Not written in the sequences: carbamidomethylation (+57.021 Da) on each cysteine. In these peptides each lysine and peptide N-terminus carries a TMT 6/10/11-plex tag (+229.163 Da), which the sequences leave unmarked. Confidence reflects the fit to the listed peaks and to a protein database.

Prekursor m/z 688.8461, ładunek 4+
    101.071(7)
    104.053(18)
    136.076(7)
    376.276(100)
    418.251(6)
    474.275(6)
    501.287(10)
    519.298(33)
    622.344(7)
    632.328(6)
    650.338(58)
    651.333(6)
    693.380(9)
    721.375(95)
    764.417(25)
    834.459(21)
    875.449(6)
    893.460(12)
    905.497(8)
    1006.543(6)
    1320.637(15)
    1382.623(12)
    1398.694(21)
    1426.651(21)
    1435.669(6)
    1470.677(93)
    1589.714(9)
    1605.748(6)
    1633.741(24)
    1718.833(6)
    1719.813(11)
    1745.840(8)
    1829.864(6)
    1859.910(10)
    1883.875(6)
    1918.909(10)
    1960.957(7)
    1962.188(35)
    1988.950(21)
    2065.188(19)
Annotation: Imm-Q 101.071 | Imm-M 104.053 | Imm-Y 136.076 | y1 376.276 | b2 418.251 | y2-NH3 474.275 | b3-H2O 501.287 | b3 519.298 | a4 622.344 | b4-H2O 632.328 | b4 650.338 | y3 651.333 | a5 693.380 | b5 721.375 | y4 764.417 | b6 834.459 | y5-H2O 875.449 | y5 893.460 | b7 905.497 | y6 1006.543 | y9 1435.669 | b12 1470.677 | a13 1605.748 | b13 1633.741 | y12 1719.813 | y13-H2O 1829.864 | b15 1859.910 | y14 1918.909 | a16 1960.957 | b16 1988.950
Possible sequences:
#1 TSTMALAQGNIDYILEICDK with a calcium ion in place of two protons (+37.947 Da); the site is not settled, probability 90%
Species: Staphylococcus aureus
Measured neutral mass: 2751.355 Da

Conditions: Source species: Staphylococcus aureus. Recorded for this sample: tmt mix: ticagrelor doses and temperatures (2D thermal proteome profiling). The protease used was trypsin. What were the spectra measured on? Q Exactive.